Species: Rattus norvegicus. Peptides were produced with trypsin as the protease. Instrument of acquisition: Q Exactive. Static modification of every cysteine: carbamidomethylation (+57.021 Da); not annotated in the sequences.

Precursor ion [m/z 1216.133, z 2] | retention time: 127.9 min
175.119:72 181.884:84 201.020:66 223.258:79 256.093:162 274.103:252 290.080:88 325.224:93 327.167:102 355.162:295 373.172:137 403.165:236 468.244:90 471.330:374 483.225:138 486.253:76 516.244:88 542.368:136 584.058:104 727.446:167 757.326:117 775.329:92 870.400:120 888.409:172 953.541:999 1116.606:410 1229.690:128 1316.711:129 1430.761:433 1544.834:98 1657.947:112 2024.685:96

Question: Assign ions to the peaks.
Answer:
y4 471.330
y5 +A 542.368
y7 +GQ 727.446
y9 +PE 953.541
y10 +Y 1116.606
y11 +L 1229.690
y12 +S 1316.711
y13 +N 1430.761
b3 +DGT 274.103
b4 +V 373.172
b5 +L 486.253
b7 +CE 775.329
b8 +L 888.409
b3-H2O 256.093
b4-H2O 355.162
b5-H2O 468.244
b8-H2O 870.400
int. CE 290.080
int. PVK 325.224
int. LCE 403.165

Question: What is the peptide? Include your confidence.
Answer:
1. DGTVLCELINSLYPEGQAPVKK (confidence 0.99)

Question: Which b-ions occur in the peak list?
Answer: b3, b4, b5, b7 and b8.

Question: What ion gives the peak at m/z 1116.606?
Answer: The ion at m/z 1116.606 is y10, corresponding to the last 10 residues (YPEGQAPVKK), charge 1+.

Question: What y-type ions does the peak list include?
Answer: y4, y5, y7, y9, y10, y11, y12 and y13.